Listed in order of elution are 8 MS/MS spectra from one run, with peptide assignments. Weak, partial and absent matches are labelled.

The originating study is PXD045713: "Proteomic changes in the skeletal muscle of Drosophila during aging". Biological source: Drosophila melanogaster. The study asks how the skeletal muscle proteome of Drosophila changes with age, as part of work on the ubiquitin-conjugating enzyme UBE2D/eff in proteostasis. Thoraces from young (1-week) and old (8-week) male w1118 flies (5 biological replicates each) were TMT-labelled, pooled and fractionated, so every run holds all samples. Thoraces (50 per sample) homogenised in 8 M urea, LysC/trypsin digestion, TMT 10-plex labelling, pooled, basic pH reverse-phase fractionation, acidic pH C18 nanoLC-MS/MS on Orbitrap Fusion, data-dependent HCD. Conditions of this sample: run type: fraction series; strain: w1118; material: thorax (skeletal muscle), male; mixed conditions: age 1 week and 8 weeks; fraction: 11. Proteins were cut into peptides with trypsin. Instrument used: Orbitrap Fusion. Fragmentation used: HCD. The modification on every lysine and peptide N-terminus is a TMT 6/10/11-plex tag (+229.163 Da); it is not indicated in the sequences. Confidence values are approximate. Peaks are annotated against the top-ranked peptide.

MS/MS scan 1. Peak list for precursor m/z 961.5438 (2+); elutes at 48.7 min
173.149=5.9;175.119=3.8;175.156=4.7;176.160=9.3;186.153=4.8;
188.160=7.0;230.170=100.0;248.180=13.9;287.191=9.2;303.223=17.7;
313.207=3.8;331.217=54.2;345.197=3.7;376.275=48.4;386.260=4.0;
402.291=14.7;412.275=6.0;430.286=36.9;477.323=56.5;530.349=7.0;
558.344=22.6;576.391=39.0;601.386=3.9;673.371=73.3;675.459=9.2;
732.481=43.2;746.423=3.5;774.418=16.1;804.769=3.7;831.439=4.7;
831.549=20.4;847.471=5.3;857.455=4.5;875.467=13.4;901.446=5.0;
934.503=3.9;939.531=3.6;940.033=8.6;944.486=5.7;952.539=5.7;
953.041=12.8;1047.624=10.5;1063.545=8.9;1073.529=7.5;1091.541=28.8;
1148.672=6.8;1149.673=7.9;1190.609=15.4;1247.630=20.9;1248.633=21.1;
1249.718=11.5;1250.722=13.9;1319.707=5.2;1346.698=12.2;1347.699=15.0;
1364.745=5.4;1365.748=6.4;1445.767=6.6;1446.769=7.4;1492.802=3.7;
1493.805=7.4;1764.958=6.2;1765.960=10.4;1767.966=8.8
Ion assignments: [(230.17, "intact tag"), (673.37, "b4"), (477.32, "y2"), (331.22, "b1"), (376.28, "y1"), (732.48, "y5"), (576.39, "y3"), (430.29, "b2"), (1091.54, "b8"), (558.34, "b3"), (1248.63, "b10 isotope"), (1247.63, "b10"), (831.55, "y6"), (303.22, "a1"), (774.42, "b5"), (1190.61, "b9"), (1347.70, "b11 isotope"), (402.29, "a2"), (1250.72, "y10 isotope"), (875.47, "b6"), (953.04, "p-H2O++ isotope"), (1346.70, "b11"), (1249.72, "y10"), (1047.62, "y8"), (675.46, "y4"), (1063.55, "a8"), (1149.67, "y9 isotope"), (1073.53, "b8-H2O"), (1446.77, "b12 isotope"), (530.35, "a3"), (1148.67, "y9"), (1445.77, "b12"), (1365.75, "y11 isotope"), (412.28, "b2-H2O"), (952.54, "p-H2O++"), (944.49, "b7-H2O"), (1364.75, "y11"), (847.47, "a6"), (857.46, "b6-H2O"), (1492.80, "y12"), (746.42, "a5")]
Match: TVQDTTSEVGVVTK (very strong)
Chemical formula: C77[13C]8H146N18[15N]2O29; Monoisotopic mass: 1921.0774 Da; Order not fixed by the main ion series: S7-E8

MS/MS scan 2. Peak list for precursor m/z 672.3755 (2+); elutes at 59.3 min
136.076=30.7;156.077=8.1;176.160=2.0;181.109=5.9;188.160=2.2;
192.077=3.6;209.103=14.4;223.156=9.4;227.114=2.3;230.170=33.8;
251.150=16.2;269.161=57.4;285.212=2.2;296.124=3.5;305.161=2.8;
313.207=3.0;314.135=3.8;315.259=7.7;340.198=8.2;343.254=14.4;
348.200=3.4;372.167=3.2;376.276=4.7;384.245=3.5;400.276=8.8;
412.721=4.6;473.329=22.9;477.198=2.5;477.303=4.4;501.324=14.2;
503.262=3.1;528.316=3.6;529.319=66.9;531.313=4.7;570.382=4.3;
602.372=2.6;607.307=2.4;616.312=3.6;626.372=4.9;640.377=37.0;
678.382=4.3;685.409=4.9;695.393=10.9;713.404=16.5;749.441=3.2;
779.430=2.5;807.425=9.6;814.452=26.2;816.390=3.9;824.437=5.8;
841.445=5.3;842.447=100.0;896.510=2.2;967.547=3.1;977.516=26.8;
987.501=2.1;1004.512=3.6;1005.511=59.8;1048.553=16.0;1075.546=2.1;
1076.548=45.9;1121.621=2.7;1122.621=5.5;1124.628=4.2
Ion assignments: [(640.38, "p-CH4SO++"), (230.17, "intact tag"), (473.33, "y2"), (807.43, "b5-CH4SO"), (531.31, "b3-CH4SO"), (376.28, "y1"), (678.38, "b4-CH4SO"), (384.25, "b2-CH4SO"), (749.44, "y4"), (967.55, "y6"), (602.37, "y3"), (896.51, "y5")]
Match: M(+15.99)AFFEPK (strong)
Chemical formula: C58[13C]8H100N10[15N]2O15S; Monoisotopic mass: 1342.7361 Da; Order not fixed by the main ion series: none

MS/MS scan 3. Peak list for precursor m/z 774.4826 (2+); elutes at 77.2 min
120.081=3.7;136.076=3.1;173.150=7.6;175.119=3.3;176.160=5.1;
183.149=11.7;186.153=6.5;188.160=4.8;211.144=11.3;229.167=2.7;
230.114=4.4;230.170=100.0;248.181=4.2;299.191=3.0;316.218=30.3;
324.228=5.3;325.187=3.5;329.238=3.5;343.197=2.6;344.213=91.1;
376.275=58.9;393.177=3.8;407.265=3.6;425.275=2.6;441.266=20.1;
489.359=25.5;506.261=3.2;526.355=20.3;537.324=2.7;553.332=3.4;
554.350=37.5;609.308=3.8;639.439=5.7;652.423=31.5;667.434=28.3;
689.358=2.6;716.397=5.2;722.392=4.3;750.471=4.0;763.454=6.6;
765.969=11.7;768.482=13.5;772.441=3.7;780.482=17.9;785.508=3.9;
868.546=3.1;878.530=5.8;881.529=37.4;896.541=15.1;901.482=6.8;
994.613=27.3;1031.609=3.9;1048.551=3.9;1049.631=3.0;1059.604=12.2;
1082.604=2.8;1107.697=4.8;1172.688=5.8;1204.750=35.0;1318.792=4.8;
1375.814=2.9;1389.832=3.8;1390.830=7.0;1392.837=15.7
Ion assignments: [(230.17, "intact tag"), (344.21, "b1"), (376.28, "y1"), (554.35, "b3"), (881.53, "y5"), (1204.75, "y8"), (652.42, "y3"), (316.22, "a1"), (667.43, "b4"), (994.61, "y6"), (489.36, "y2"), (526.36, "a3"), (441.27, "b2"), (780.48, "y4"), (896.54, "b6"), (768.48, "b5"), (1059.60, "b7"), (183.15, "PI-CO internal"), (765.97, "p-NH3++"), (211.14, "PI internal"), (763.45, "y4-NH3"), (878.53, "b6-H2O"), (1172.69, "b8"), (639.44, "a4"), (324.23, "PIL internal"), (716.40, "PILTQY internal"), (1107.70, "y7"), (230.11, "TQ internal"), (750.47, "b5-H2O"), (1031.61, "a7"), (393.18, "TQY internal"), (325.19, "LTQ-H2O internal"), (553.33, "PILTQ internal"), (506.26, "LTQY internal"), (136.08, "Imm-Y"), (868.55, "a6"), (537.32, "b3-NH3"), (425.28, "PILT internal"), (343.20, "LTQ internal")]
Match: NPILTQYIK (very strong)
Chemical formula: C67[13C]8H124N14[15N]2O18; Monoisotopic mass: 1546.9489 Da; Order not fixed by the main ion series: none

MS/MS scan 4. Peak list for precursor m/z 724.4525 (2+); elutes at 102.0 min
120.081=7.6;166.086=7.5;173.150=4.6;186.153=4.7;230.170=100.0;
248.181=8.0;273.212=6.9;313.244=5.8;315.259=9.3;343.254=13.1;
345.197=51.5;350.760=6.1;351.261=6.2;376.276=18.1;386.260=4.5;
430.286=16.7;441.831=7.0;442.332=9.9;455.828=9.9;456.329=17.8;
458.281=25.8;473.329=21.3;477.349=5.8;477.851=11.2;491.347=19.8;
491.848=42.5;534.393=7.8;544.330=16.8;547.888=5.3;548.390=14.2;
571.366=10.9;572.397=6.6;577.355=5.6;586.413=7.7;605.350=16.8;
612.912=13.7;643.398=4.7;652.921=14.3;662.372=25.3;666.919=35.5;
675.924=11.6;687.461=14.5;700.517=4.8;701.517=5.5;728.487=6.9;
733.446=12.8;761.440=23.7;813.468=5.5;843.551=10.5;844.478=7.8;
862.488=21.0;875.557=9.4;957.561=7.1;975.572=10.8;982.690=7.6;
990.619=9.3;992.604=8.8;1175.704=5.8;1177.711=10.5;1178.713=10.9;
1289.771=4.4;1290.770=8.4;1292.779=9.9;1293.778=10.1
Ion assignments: [(230.17, "intact tag"), (376.28, "y1"), (544.33, "y8-H2O++"), (343.25, "b1"), (571.37, "b3"), (315.26, "a1")]
Match: IIDLSMAVK (weak); YRALEIPK (very weak)

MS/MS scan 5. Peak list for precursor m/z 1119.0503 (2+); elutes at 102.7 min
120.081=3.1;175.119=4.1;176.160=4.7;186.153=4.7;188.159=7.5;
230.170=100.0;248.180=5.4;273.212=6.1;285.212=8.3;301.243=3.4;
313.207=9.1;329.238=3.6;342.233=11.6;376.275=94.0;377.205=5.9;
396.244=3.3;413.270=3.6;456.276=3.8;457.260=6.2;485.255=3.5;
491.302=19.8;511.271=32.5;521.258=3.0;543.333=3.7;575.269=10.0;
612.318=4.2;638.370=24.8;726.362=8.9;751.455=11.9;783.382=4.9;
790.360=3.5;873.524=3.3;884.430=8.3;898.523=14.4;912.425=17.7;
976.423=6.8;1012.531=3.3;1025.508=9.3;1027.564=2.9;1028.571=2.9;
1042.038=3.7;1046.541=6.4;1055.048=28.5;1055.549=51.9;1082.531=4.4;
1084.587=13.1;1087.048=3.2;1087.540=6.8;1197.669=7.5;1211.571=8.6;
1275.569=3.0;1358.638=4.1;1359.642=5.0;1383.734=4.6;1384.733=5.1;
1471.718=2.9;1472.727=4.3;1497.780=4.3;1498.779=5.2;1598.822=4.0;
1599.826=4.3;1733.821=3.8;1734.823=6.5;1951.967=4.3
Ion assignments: [(230.17, "intact tag"), (376.28, "y1"), (638.37, "y3"), (491.30, "y2"), (898.52, "y5"), (1084.59, "y7"), (751.46, "y4"), (575.27, "b3-CH4SO"), (1197.67, "y8"), (1087.54, "p-CH4SO++ isotope"), (976.42, "b7-CH4SO"), (377.21, "b1"), (1498.78, "y11 isotope"), (1384.73, "y10 isotope"), (1383.73, "y10"), (1599.83, "y12 isotope"), (1497.78, "y11"), (1598.82, "y12"), (790.36, "b5-CH4SO"), (1087.05, "p-CH4SO++"), (120.08, "Imm-F"), (1275.57, "b10-CH4SO"), (1028.57, "y6 isotope"), (1027.56, "y6")]
Match: M(+15.99)M(+15.99)DTNGELGEFLFDK (very strong)
Chemical formula: C92[13C]8H155N19[15N]2O32S2; Monoisotopic mass: 2236.0798 Da; Order not fixed by the main ion series: M2-D3, G6-E7

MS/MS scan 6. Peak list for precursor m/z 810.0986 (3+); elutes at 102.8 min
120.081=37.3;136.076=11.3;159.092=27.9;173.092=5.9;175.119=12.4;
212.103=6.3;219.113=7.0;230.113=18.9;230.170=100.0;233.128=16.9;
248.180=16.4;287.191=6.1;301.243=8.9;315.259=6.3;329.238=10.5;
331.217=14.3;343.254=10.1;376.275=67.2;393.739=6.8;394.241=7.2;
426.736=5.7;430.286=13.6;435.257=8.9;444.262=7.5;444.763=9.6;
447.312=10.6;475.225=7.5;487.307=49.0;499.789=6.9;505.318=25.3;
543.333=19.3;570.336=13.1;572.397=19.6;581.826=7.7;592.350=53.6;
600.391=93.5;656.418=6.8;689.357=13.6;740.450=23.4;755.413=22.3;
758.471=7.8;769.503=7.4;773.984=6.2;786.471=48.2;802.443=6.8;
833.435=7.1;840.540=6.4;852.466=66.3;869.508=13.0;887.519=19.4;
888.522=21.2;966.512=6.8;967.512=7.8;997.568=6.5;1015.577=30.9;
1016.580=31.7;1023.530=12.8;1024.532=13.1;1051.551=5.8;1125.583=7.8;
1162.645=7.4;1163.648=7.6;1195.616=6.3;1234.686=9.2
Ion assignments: [(230.17, "intact tag"), (600.39, "b4"), (376.28, "y1"), (852.47, "y5"), (592.35, "y3"), (487.31, "b3"), (786.47, "b5"), (120.08, "Imm-F"), (1016.58, "b7 isotope"), (1015.58, "b7"), (159.09, "Imm-W"), (505.32, "y2"), (755.41, "y4"), (888.52, "b6 isotope"), (572.40, "a4"), (887.52, "b6"), (230.11, "TQ internal"), (331.22, "b1"), (430.29, "b2"), (1024.53, "y7 isotope"), (869.51, "b6-H2O"), (1023.53, "y7"), (136.08, "Imm-Y"), (758.47, "a5"), (967.51, "y6 isotope"), (1163.65, "b8 isotope"), (1162.65, "b8"), (219.11, "FA internal"), (966.51, "y6"), (997.57, "b7-H2O"), (212.10, "NP internal"), (1195.62, "y9"), (173.09, "AT internal"), (426.74, "y5++")]
Match: TVGIWTQFAATGNPYSEK (very strong)
Chemical formula: C106[13C]8H172N24[15N]2O32; Monoisotopic mass: 2427.2840 Da; Order not fixed by the main ion series: A10-T11

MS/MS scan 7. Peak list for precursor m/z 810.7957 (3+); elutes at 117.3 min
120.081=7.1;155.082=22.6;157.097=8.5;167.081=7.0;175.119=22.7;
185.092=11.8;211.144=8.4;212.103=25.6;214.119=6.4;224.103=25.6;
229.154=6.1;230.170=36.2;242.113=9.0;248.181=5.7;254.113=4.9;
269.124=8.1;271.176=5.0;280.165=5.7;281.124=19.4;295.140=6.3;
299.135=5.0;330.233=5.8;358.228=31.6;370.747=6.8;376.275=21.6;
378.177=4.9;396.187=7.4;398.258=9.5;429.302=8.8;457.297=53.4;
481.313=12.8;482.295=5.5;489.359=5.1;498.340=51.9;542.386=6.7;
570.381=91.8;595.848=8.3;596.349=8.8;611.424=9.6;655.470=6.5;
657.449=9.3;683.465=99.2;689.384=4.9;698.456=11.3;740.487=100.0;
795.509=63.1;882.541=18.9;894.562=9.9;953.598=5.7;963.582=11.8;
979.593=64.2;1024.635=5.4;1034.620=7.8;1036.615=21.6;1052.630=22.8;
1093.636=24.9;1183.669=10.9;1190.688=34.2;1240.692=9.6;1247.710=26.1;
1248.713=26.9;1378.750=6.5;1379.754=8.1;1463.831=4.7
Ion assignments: [(740.49, "b5"), (683.47, "b4"), (570.38, "b3"), (979.59, "y9"), (795.51, "y7"), (457.30, "b2"), (498.34, "y4"), (230.17, "intact tag"), (1190.69, "y12"), (358.23, "b1"), (1248.71, "y13 isotope"), (1247.71, "y13"), (212.10, "GPG internal"), (224.10, "PGS-H2O internal"), (1093.64, "y11"), (1052.63, "b9"), (175.12, "y1"), (155.08, "GP internal"), (1036.62, "y10"), (882.54, "y8"), (481.31, "y4-NH3"), (963.58, "b8-H2O"), (185.09, "PS internal"), (698.46, "y6"), (1183.67, "b10"), (894.56, "b7"), (1240.69, "b11"), (611.42, "y5"), (398.26, "y7++"), (242.11, "PGS internal"), (596.35, "y12++ isotope"), (429.30, "a2"), (157.10, "PS-CO internal"), (211.14, "LP internal"), (595.85, "y12++"), (1379.75, "y14 isotope"), (269.12, "GPGG internal"), (1034.62, "b9-H2O"), (396.19, "PGGPS internal"), (167.08, "PS-H2O internal"), (542.39, "a3"), (1378.75, "y14"), (655.47, "a4"), (330.23, "a1"), (1024.64, "a9"), (271.18, "y2-NH3"), (299.14, "GPGS internal")]
Match: QVLLGPGSAMGPGGPSPSLPLIR (very strong)
Chemical formula: C106[13C]4H185N28[15N]O30S; Monoisotopic mass: 2429.3667 Da; Order not fixed by the main ion series: P6-G7, S8-A9, P20-I22

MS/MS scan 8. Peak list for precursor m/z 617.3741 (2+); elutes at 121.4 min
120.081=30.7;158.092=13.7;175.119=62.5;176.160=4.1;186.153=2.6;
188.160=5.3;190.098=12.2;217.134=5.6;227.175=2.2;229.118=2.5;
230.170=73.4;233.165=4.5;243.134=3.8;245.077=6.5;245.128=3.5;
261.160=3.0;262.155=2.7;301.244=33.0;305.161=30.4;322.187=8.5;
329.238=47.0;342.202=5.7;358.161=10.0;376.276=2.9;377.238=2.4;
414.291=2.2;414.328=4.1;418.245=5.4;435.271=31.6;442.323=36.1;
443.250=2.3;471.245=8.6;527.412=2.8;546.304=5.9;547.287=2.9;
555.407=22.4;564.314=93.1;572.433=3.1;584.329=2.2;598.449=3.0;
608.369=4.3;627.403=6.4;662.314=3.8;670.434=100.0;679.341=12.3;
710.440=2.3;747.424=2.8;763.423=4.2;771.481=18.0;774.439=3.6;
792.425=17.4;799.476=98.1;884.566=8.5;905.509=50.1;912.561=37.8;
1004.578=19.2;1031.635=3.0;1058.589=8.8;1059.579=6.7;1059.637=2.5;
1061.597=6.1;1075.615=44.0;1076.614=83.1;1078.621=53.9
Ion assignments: [(670.43, "b4"), (799.48, "b5"), (564.31, "y4"), (230.17, "intact tag"), (175.12, "y1"), (905.51, "y7"), (329.24, "b1"), (912.56, "b6"), (442.32, "b2"), (301.24, "a1"), (435.27, "y3"), (120.08, "Imm-F"), (305.16, "y2-NH3"), (555.41, "b3"), (771.48, "a5"), (792.43, "y6"), (158.09, "y1-NH3"), (679.34, "y5"), (358.16, "LDE internal"), (471.25, "LLDE internal"), (884.57, "a6"), (322.19, "y2"), (245.08, "DE internal"), (546.30, "y4-H2O"), (342.20, "LLD internal"), (418.25, "y3-NH3"), (233.17, "LF-CO internal"), (608.37, "p-H2O++"), (414.33, "a2"), (243.13, "EL internal"), (662.31, "y5-NH3"), (1031.64, "a7"), (261.16, "LF internal"), (547.29, "y4-NH3"), (527.41, "a3"), (229.12, "LD internal"), (1059.64, "b7"), (227.18, "LL internal")]
Match: VLLDELFR (very strong)
Chemical formula: C55[13C]4H97N12[15N]O15; Monoisotopic mass: 1232.7332 Da; Order not fixed by the main ion series: none